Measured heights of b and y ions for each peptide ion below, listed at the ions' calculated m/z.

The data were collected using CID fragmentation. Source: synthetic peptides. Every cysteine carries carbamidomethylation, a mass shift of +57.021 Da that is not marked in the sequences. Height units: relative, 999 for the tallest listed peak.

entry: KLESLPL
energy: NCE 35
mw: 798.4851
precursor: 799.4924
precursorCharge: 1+
ions:
  - {mz: 571.345, intensity: 999, label: "b5"}
  - {mz: 371.229, intensity: 40, label: "b3"}
  - {mz: 671.397, intensity: 40, label: "y6"}
  - {mz: 668.398, intensity: 30, label: "b6"}
  - {mz: 242.186, intensity: 20, label: "b2"}
  - {mz: 458.261, intensity: 20, label: "b4"}

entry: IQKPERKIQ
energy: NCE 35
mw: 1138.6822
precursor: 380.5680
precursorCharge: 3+
ions:
  - {mz: 449.777, intensity: 999, label: "y7^2"}
  - {mz: 513.806, intensity: 639, label: "y8^2"}
  - {mz: 242.150, intensity: 160, label: "b2"}
  - {mz: 440.772, intensity: 160, label: "b7^2"}
  - {mz: 337.203, intensity: 110, label: "y5^2"}
  - {mz: 497.314, intensity: 70, label: "b8^2"}
  - {mz: 272.682, intensity: 50, label: "y4^2"}
  - {mz: 770.452, intensity: 50, label: "y6"}
  - {mz: 385.730, intensity: 40, label: "y6^2"}
  - {mz: 147.076, intensity: 30, label: "y1"}
  - {mz: 596.340, intensity: 20, label: "b5"}
  - {mz: 260.160, intensity: 10, label: "y2"}
  - {mz: 298.674, intensity: 10, label: "b5^2"}
  - {mz: 544.357, intensity: 10, label: "y4"}

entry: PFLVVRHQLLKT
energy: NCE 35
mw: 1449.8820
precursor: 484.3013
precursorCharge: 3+
ions:
  - {mz: 603.888, intensity: 999, label: "y10^2"}
  - {mz: 602.387, intensity: 340, label: "y5"}
  - {mz: 547.346, intensity: 270, label: "y9^2"}
  - {mz: 545.830, intensity: 240, label: "b9^2"}
  - {mz: 677.422, intensity: 190, label: "y11^2"}
  - {mz: 245.128, intensity: 130, label: "b2"}
  - {mz: 666.419, intensity: 120, label: "b11^2"}
  - {mz: 489.288, intensity: 70, label: "b8^2"}
  - {mz: 497.811, intensity: 70, label: "y8^2"}
  - {mz: 358.213, intensity: 60, label: "b3"}
  - {mz: 425.258, intensity: 30, label: "b7^2"}
  - {mz: 457.281, intensity: 30, label: "b4"}
  - {mz: 248.160, intensity: 20, label: "y2"}
  - {mz: 356.729, intensity: 20, label: "b6^2"}
  - {mz: 448.277, intensity: 20, label: "y7^2"}
  - {mz: 739.446, intensity: 10, label: "y6"}
  - {mz: 849.509, intensity: 10, label: "b7"}

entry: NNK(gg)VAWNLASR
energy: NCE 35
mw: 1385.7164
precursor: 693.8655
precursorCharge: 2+
ions:
  - {mz: 817.432, intensity: 999, label: "y7"}
  - {mz: 636.844, intensity: 879, label: "y10^2"}
  - {mz: 916.500, intensity: 869, label: "y8"}
  - {mz: 746.394, intensity: 549, label: "y6"}
  - {mz: 570.299, intensity: 519, label: "b4"}
  - {mz: 579.823, intensity: 380, label: "y9^2"}
  - {mz: 560.315, intensity: 360, label: "y5"}
  - {mz: 471.231, intensity: 330, label: "b3"}
  - {mz: 641.337, intensity: 280, label: "b5"}
  - {mz: 827.416, intensity: 210, label: "b6"}
  - {mz: 1125.580, intensity: 190, label: "b9"}
  - {mz: 262.151, intensity: 160, label: "y2"}
  - {mz: 606.810, intensity: 160, label: "b10^2"}
  - {mz: 446.272, intensity: 140, label: "y4"}
  - {mz: 333.188, intensity: 110, label: "y3"}
  - {mz: 229.093, intensity: 80, label: "b2"}
  - {mz: 941.459, intensity: 80, label: "b7"}
  - {mz: 1054.543, intensity: 80, label: "b8"}
  - {mz: 409.219, intensity: 60, label: "y7^2"}
  - {mz: 1158.638, intensity: 60, label: "y9"}
  - {mz: 414.212, intensity: 50, label: "b6^2"}
  - {mz: 458.754, intensity: 50, label: "y8^2"}
  - {mz: 1212.612, intensity: 40, label: "b10"}
  - {mz: 280.661, intensity: 20, label: "y5^2"}
  - {mz: 563.294, intensity: 10, label: "b9^2"}

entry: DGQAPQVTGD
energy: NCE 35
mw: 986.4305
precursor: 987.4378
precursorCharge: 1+
ions:
  - {mz: 616.294, intensity: 999, label: "y6"}
  - {mz: 696.331, intensity: 559, label: "b7"}
  - {mz: 797.379, intensity: 450, label: "b8"}
  - {mz: 687.331, intensity: 180, label: "y7"}
  - {mz: 854.400, intensity: 150, label: "b9"}
  - {mz: 597.263, intensity: 60, label: "b6"}
  - {mz: 815.389, intensity: 40, label: "y8"}
  - {mz: 872.411, intensity: 40, label: "y9"}
  - {mz: 391.182, intensity: 10, label: "y4"}

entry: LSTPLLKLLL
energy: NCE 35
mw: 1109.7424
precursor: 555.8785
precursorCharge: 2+
ions:
  - {mz: 809.586, intensity: 999, label: "y7"}
  - {mz: 455.820, intensity: 675, label: "y8^2"}
  - {mz: 979.655, intensity: 405, label: "b9"}
  - {mz: 490.331, intensity: 324, label: "b9^2"}
  - {mz: 599.449, intensity: 257, label: "y5"}
  - {mz: 866.571, intensity: 257, label: "b8"}
  - {mz: 486.365, intensity: 175, label: "y4"}
  - {mz: 712.533, intensity: 162, label: "y6"}
  - {mz: 910.634, intensity: 162, label: "y8"}
  - {mz: 625.392, intensity: 81, label: "b6"}
  - {mz: 753.487, intensity: 81, label: "b7"}
  - {mz: 512.308, intensity: 54, label: "b5"}
  - {mz: 997.666, intensity: 40, label: "y9"}
  - {mz: 499.336, intensity: 27, label: "y9^2"}
  - {mz: 358.270, intensity: 13, label: "y3"}

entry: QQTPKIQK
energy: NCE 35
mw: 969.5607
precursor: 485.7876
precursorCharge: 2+
ions:
  - {mz: 696.404, intensity: 999, label: "b6"}
  - {mz: 583.320, intensity: 969, label: "b5"}
  - {mz: 824.462, intensity: 779, label: "b7"}
  - {mz: 516.350, intensity: 699, label: "y4"}
  - {mz: 388.255, intensity: 529, label: "y3"}
  - {mz: 275.171, intensity: 330, label: "y2"}
  - {mz: 455.225, intensity: 320, label: "b4"}
  - {mz: 147.113, intensity: 310, label: "y1"}
  - {mz: 257.124, intensity: 300, label: "b2"}
  - {mz: 842.509, intensity: 300, label: "y7"}
  - {mz: 292.164, intensity: 170, label: "b5^2"}
  - {mz: 357.729, intensity: 160, label: "y6^2"}
  - {mz: 348.706, intensity: 150, label: "b6^2"}
  - {mz: 412.735, intensity: 100, label: "b7^2"}
  - {mz: 258.679, intensity: 70, label: "y4^2"}
  - {mz: 421.758, intensity: 70, label: "y7^2"}
  - {mz: 613.403, intensity: 70, label: "y5"}
  - {mz: 714.451, intensity: 70, label: "y6"}
  - {mz: 358.172, intensity: 40, label: "b3"}
  - {mz: 307.205, intensity: 30, label: "y5^2"}

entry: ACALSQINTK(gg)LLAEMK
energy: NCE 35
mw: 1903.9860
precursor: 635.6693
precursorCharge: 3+
ions:
  - {mz: 837.466, intensity: 999, label: "y14^2"}
  - {mz: 801.948, intensity: 390, label: "y13^2"}
  - {mz: 745.406, intensity: 330, label: "y12^2"}
  - {mz: 581.318, intensity: 90, label: "y9^2"}
  - {mz: 591.317, intensity: 90, label: "y5"}
  - {mz: 232.075, intensity: 80, label: "b2"}
  - {mz: 701.890, intensity: 80, label: "y11^2"}
  - {mz: 879.948, intensity: 80, label: "b15^2"}
  - {mz: 303.112, intensity: 70, label: "b3"}
  - {mz: 503.228, intensity: 70, label: "b5"}
  - {mz: 524.297, intensity: 70, label: "y8^2"}
  - {mz: 814.427, intensity: 70, label: "b14^2"}
  - {mz: 478.233, intensity: 60, label: "y4"}
  - {mz: 704.401, intensity: 60, label: "y6"}
  - {mz: 416.196, intensity: 50, label: "b4"}
  - {mz: 601.303, intensity: 50, label: "b10^2"}
  - {mz: 407.196, intensity: 40, label: "y3"}
  - {mz: 744.371, intensity: 40, label: "b7"}
  - {mz: 278.153, intensity: 30, label: "y2"}
  - {mz: 714.387, intensity: 30, label: "b12^2"}
  - {mz: 858.414, intensity: 30, label: "b8"}
  - {mz: 657.845, intensity: 20, label: "b11^2"}
  - {mz: 749.906, intensity: 20, label: "b13^2"}
  - {mz: 917.482, intensity: 20, label: "y15^2"}
  - {mz: 946.539, intensity: 20, label: "y7"}
  - {mz: 204.102, intensity: 10, label: "y3^2"}
  - {mz: 1047.587, intensity: 10, label: "y8"}
  - {mz: 1161.630, intensity: 10, label: "y9"}

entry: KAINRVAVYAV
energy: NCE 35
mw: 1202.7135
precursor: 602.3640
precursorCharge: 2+
ions:
  - {mz: 543.825, intensity: 999, label: "b10^2"}
  - {mz: 508.306, intensity: 260, label: "b9^2"}
  - {mz: 852.541, intensity: 230, label: "b8"}
  - {mz: 427.266, intensity: 110, label: "b4"}
  - {mz: 1075.626, intensity: 100, label: "y10"}
  - {mz: 753.473, intensity: 90, label: "b7"}
  - {mz: 352.187, intensity: 50, label: "y3"}
  - {mz: 1015.605, intensity: 50, label: "b9"}
  - {mz: 451.255, intensity: 40, label: "y4"}
  - {mz: 682.436, intensity: 40, label: "b6"}
  - {mz: 891.505, intensity: 40, label: "y8"}
  - {mz: 1004.589, intensity: 40, label: "y9"}
  - {mz: 377.240, intensity: 30, label: "b7^2"}
  - {mz: 522.292, intensity: 30, label: "y5"}
  - {mz: 583.367, intensity: 30, label: "b5"}
  - {mz: 341.722, intensity: 20, label: "b6^2"}
  - {mz: 502.798, intensity: 20, label: "y9^2"}
  - {mz: 1086.642, intensity: 20, label: "b10"}
  - {mz: 189.123, intensity: 10, label: "y2"}
  - {mz: 313.223, intensity: 10, label: "b3"}

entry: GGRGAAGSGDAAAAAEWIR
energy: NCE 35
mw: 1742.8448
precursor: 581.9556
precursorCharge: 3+
ions:
  - {mz: 785.374, intensity: 999, label: "b18^2"}
  - {mz: 571.271, intensity: 869, label: "b15^2"}
  - {mz: 674.362, intensity: 799, label: "y5"}
  - {mz: 535.752, intensity: 779, label: "b14^2"}
  - {mz: 635.792, intensity: 629, label: "b16^2"}
  - {mz: 745.399, intensity: 619, label: "y6"}
  - {mz: 728.832, intensity: 589, label: "b17^2"}
  - {mz: 500.234, intensity: 559, label: "b13^2"}
  - {mz: 603.325, intensity: 539, label: "y4"}
  - {mz: 464.715, intensity: 529, label: "b12^2"}
  - {mz: 474.282, intensity: 370, label: "y3"}
  - {mz: 816.436, intensity: 360, label: "y7"}
  - {mz: 786.349, intensity: 250, label: "b10"}
  - {mz: 527.268, intensity: 230, label: "b7"}
  - {mz: 288.203, intensity: 200, label: "y2"}
  - {mz: 429.197, intensity: 160, label: "b11^2"}
  - {mz: 175.119, intensity: 80, label: "y1"}
  - {mz: 444.240, intensity: 80, label: "y8^2"}
  - {mz: 887.473, intensity: 80, label: "y8"}
  - {mz: 408.722, intensity: 60, label: "y7^2"}
  - {mz: 928.423, intensity: 60, label: "b12"}
  - {mz: 537.272, intensity: 50, label: "y10^2"}
  - {mz: 565.783, intensity: 50, label: "y11^2"}
  - {mz: 857.386, intensity: 50, label: "b11"}
  - {mz: 393.678, intensity: 40, label: "b10^2"}
  - {mz: 671.322, intensity: 40, label: "b9"}
  - {mz: 479.759, intensity: 30, label: "y9^2"}
  - {mz: 614.300, intensity: 30, label: "b8"}
  - {mz: 637.810, intensity: 30, label: "y13^2"}
  - {mz: 337.685, intensity: 20, label: "y5^2"}
  - {mz: 373.203, intensity: 20, label: "y6^2"}
  - {mz: 399.210, intensity: 20, label: "b5"}
  - {mz: 470.247, intensity: 20, label: "b6"}
  - {mz: 708.847, intensity: 20, label: "y15^2"}
  - {mz: 609.299, intensity: 10, label: "y12^2"}
  - {mz: 673.328, intensity: 10, label: "y14^2"}
  - {mz: 737.358, intensity: 10, label: "y16^2"}
  - {mz: 815.408, intensity: 10, label: "y17^2"}
  - {mz: 999.460, intensity: 10, label: "b13"}

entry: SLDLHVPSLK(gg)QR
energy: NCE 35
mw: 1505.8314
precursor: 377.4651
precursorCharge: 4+
ions:
  - {mz: 436.246, intensity: 999, label: "y10^3"}
  - {mz: 421.746, intensity: 200, label: "y6^2"}
  - {mz: 397.903, intensity: 140, label: "y9^3"}
  - {mz: 303.178, intensity: 120, label: "y2"}
  - {mz: 473.940, intensity: 120, label: "y11^3"}
  - {mz: 201.123, intensity: 110, label: "b2"}
  - {mz: 360.209, intensity: 80, label: "y8^3"}
  - {mz: 333.184, intensity: 50, label: "b6^2"}
  - {mz: 273.161, intensity: 40, label: "y3^2"}
  - {mz: 402.228, intensity: 40, label: "b10^3"}
  - {mz: 471.280, intensity: 40, label: "y7^2"}
  - {mz: 539.809, intensity: 40, label: "y8^2"}
  - {mz: 545.315, intensity: 40, label: "y3"}
  - {mz: 175.119, intensity: 30, label: "y1"}
  - {mz: 281.500, intensity: 30, label: "y6^3"}
  - {mz: 316.150, intensity: 30, label: "b3"}
  - {mz: 444.914, intensity: 30, label: "b11^3"}
  - {mz: 566.293, intensity: 30, label: "b5"}
  - {mz: 283.650, intensity: 20, label: "b5^2"}
  - {mz: 314.522, intensity: 20, label: "y7^3"}
  - {mz: 329.703, intensity: 20, label: "y4^2"}
  - {mz: 429.234, intensity: 20, label: "b4"}
  - {mz: 425.227, intensity: 10, label: "b8^2"}
  - {mz: 665.362, intensity: 10, label: "b6"}

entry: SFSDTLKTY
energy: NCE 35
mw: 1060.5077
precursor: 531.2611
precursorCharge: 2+
ions:
  - {mz: 827.415, intensity: 999, label: "y7"}
  - {mz: 880.441, intensity: 466, label: "b8"}
  - {mz: 182.081, intensity: 444, label: "y1"}
  - {mz: 283.129, intensity: 400, label: "y2"}
  - {mz: 235.108, intensity: 355, label: "b2"}
  - {mz: 651.298, intensity: 266, label: "b6"}
  - {mz: 779.393, intensity: 244, label: "b7"}
  - {mz: 411.224, intensity: 200, label: "y3"}
  - {mz: 437.167, intensity: 155, label: "b4"}
  - {mz: 440.724, intensity: 155, label: "b8^2"}
  - {mz: 524.308, intensity: 133, label: "y4"}
  - {mz: 740.383, intensity: 133, label: "y6"}
  - {mz: 625.356, intensity: 111, label: "y5"}
  - {mz: 322.140, intensity: 89, label: "b3"}
  - {mz: 414.211, intensity: 44, label: "y7^2"}
  - {mz: 487.745, intensity: 44, label: "y8^2"}
  - {mz: 538.214, intensity: 22, label: "b5"}

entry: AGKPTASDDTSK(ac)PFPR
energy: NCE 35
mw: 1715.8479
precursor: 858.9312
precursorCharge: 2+
ions:
  - {mz: 1460.702, intensity: 999, label: "y13"}
  - {mz: 730.854, intensity: 480, label: "y13^2"}
  - {mz: 1191.564, intensity: 430, label: "y10"}
  - {mz: 516.293, intensity: 410, label: "y4"}
  - {mz: 794.902, intensity: 320, label: "y14^2"}
  - {mz: 874.478, intensity: 290, label: "y7"}
  - {mz: 989.505, intensity: 270, label: "y8"}
  - {mz: 1201.570, intensity: 240, label: "b12"}
  - {mz: 843.384, intensity: 190, label: "b9"}
  - {mz: 1104.532, intensity: 160, label: "y9"}
  - {mz: 1262.601, intensity: 150, label: "y11"}
  - {mz: 728.357, intensity: 120, label: "b8"}
  - {mz: 773.430, intensity: 120, label: "y6"}
  - {mz: 526.298, intensity: 110, label: "b6"}
  - {mz: 686.398, intensity: 90, label: "y5"}
  - {mz: 1363.649, intensity: 80, label: "y12"}
  - {mz: 613.330, intensity: 50, label: "b7"}
  - {mz: 823.413, intensity: 50, label: "y15^2"}
  - {mz: 1445.691, intensity: 50, label: "b14"}
  - {mz: 455.261, intensity: 40, label: "b5"}
  - {mz: 1031.464, intensity: 40, label: "b11"}
  - {mz: 272.172, intensity: 30, label: "y2"}
  - {mz: 944.432, intensity: 30, label: "b10"}
  - {mz: 354.214, intensity: 20, label: "b4"}
  - {mz: 419.240, intensity: 20, label: "y3"}
  - {mz: 472.720, intensity: 20, label: "b10^2"}
  - {mz: 1298.622, intensity: 20, label: "b13"}
  - {mz: 257.161, intensity: 10, label: "b3"}
  - {mz: 631.804, intensity: 10, label: "y11^2"}
  - {mz: 723.349, intensity: 10, label: "b14^2"}

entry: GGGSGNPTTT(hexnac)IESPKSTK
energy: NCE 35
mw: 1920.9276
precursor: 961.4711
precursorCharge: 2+
ions:
  - {mz: 647.372, intensity: 999, label: "y6"}
  - {mz: 776.415, intensity: 599, label: "y7"}
  - {mz: 560.340, intensity: 579, label: "y5"}
  - {mz: 1492.774, intensity: 579, label: "y12"}
  - {mz: 889.499, intensity: 330, label: "y8"}
  - {mz: 803.912, intensity: 310, label: "y13^2"}
  - {mz: 335.193, intensity: 230, label: "y3"}
  - {mz: 904.450, intensity: 200, label: "y16^2"}
  - {mz: 430.168, intensity: 150, label: "b6"}
  - {mz: 729.316, intensity: 120, label: "b9"}
  - {mz: 832.423, intensity: 100, label: "y14^2"}
  - {mz: 1193.626, intensity: 100, label: "y9"}
  - {mz: 628.269, intensity: 90, label: "b8"}
  - {mz: 794.378, intensity: 90, label: "b15^2"}
  - {mz: 837.894, intensity: 70, label: "b16^2"}
  - {mz: 1587.750, intensity: 70, label: "b15"}
  - {mz: 875.939, intensity: 60, label: "y15^2"}
  - {mz: 888.418, intensity: 60, label: "b17^2"}
  - {mz: 1275.570, intensity: 60, label: "b12"}
  - {mz: 746.891, intensity: 50, label: "y12^2"}
  - {mz: 932.960, intensity: 40, label: "y17^2"}
  - {mz: 463.287, intensity: 30, label: "y4"}
  - {mz: 527.221, intensity: 30, label: "b7"}
  - {mz: 698.364, intensity: 30, label: "y11^2"}
  - {mz: 1033.443, intensity: 30, label: "b10"}
  - {mz: 1674.782, intensity: 30, label: "b16"}
  - {mz: 316.125, intensity: 20, label: "b5"}
  - {mz: 1146.527, intensity: 20, label: "b11"}
  - {mz: 1395.721, intensity: 20, label: "y11"}
  - {mz: 1606.817, intensity: 20, label: "y13"}